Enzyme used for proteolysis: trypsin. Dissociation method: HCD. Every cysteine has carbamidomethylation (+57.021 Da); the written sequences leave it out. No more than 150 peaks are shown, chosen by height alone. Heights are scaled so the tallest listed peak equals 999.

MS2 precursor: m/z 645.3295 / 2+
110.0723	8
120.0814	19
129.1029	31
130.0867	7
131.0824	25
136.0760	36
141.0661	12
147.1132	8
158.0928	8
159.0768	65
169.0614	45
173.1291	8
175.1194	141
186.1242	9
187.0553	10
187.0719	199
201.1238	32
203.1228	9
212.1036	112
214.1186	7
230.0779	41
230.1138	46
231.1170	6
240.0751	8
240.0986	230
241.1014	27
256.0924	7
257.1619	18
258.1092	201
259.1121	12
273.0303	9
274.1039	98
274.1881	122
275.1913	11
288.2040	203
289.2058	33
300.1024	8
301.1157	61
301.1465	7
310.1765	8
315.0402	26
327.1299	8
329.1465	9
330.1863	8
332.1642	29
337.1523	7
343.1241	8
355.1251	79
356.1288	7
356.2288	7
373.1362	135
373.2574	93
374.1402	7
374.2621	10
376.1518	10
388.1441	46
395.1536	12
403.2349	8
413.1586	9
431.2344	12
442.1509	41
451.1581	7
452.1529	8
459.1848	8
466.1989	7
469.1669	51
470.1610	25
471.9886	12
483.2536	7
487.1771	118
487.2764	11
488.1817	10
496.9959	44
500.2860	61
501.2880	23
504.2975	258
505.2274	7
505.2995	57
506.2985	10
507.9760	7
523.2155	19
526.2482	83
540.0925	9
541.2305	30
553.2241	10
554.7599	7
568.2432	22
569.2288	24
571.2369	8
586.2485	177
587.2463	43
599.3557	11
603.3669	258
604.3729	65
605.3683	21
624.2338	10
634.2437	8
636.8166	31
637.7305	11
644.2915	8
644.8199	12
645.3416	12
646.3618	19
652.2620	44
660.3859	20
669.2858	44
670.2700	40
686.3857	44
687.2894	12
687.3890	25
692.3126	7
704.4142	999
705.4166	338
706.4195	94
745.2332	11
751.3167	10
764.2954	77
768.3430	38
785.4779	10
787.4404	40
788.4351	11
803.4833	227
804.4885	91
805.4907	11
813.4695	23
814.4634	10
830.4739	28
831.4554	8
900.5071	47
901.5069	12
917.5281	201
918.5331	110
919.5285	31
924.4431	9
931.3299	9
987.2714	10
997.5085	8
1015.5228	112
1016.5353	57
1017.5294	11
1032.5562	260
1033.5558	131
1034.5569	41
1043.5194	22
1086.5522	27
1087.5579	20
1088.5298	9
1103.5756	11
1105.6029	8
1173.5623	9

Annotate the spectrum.
175.1194 y1 +R, 274.1881 y2 +V, 373.2574 y3 +V, 504.2975 y4 +M, 603.3669 y5 +V, 704.4142 y6 +T, 803.4833 y7 +V, 917.5281 y8 +N, 1032.5562 y9 +D, 187.0719 b2 +(ac)-GS, 258.1092 b3 +A, 373.1362 b4 +D, 487.1771 b5 +N, 586.2485 b6 +V, 158.0928 y1-NH3, 257.1619 y2-NH3, 356.2288 y3-NH3, 487.2764 y4-NH3, 785.4779 y7-H2O, 900.5071 y8-NH3, 1015.5228 y9-NH3, 169.0614 b2-H2O, 240.0986 b3-H2O, 355.1251 b4-H2O, 469.1669 b5-H2O, 568.2432 b6-H2O, 669.2858 b7-H2O, 670.2700 b7-NH3, 159.0768 a2, 230.1138 a3, 459.1848 a5, 636.8166 precursor-NH3++, 173.1291 internal VT-CO, 186.1242 internal NV-CO, 201.1238 internal VT, 203.1228 internal VM-CO, 214.1186 internal NV, 230.0779 internal DN, 231.1170 internal VM, 256.0924 internal SAD-H2O, 274.1039 internal SAD, 301.1157 internal ADN, 329.1465 internal DNV, 330.1863 internal VMV, 332.1642 internal TVM, 388.1441 internal SADN, 431.2344 internal VTVM, 241.1014 b3-H2O M+1, 259.1121 b3 M+1, 275.1913 y2 M+1, 356.1288 b4-H2O M+1, 374.1402 b4 M+1, 374.2621 y3 M+1, 488.1817 b5 M+1, 505.2995 y4 M+1, 506.2985 y4 M+2, 587.2463 b6 M+1, 604.3729 y5 M+1, 705.4166 y6 M+1, 706.4195 y6 M+2, 804.4885 y7 M+1, 805.4907 y7 M+2, 901.5069 y8-NH3 M+1, 918.5331 y8 M+1, 919.5285 y8 M+2, 1033.5558 y9 M+1, 1034.5569 y9 M+2

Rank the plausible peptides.
- (ac)-GSADNVTVMVVR (near certain, 99%)

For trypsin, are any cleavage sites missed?
Missed sites: 0.

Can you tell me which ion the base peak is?
At m/z 704.4142 the ion is y6, which denotes the last 6 residues (TVMVVR), charge 1+.

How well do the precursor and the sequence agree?
The calculated m/z equals 645.3295; accordingly, the error equals -0.1 ppm.